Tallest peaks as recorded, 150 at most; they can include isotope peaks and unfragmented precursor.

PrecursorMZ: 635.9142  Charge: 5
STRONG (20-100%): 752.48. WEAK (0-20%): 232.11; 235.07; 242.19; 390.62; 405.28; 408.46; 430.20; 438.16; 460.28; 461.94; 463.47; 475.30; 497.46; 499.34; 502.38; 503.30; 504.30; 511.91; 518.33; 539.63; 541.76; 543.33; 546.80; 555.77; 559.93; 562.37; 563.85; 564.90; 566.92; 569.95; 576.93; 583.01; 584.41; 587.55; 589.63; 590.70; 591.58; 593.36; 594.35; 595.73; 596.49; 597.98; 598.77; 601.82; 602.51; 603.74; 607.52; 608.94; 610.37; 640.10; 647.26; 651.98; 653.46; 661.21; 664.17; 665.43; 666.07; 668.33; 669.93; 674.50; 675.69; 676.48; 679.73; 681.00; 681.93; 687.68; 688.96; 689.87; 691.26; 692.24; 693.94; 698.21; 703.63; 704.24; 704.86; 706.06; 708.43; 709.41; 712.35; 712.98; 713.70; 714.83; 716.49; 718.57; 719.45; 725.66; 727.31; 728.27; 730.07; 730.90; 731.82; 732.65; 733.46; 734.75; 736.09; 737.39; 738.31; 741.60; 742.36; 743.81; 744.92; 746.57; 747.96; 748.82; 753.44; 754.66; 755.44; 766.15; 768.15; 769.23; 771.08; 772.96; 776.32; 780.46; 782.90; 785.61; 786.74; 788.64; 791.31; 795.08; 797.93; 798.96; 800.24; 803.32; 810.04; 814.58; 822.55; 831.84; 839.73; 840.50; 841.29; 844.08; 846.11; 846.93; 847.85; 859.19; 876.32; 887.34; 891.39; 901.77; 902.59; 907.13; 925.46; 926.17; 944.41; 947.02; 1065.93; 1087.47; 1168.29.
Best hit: GIAYIEFKTEADAEKTFEEKQGTEIDGR
How sure: low
Peaks accounted for:
752.48 y20+++

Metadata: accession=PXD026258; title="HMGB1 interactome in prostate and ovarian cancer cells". Biological source: Homo sapiens. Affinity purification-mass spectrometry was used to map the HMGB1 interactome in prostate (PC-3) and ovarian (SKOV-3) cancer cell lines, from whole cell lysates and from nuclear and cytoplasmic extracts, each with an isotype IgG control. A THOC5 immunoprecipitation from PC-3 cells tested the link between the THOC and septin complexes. Sample details: material: cancer cells. The protease used was trypsin. Recorded with CID fragmentation (instrument: LTQ Orbitrap Velos). MS2 resolution: low (0.5 m/z tolerance).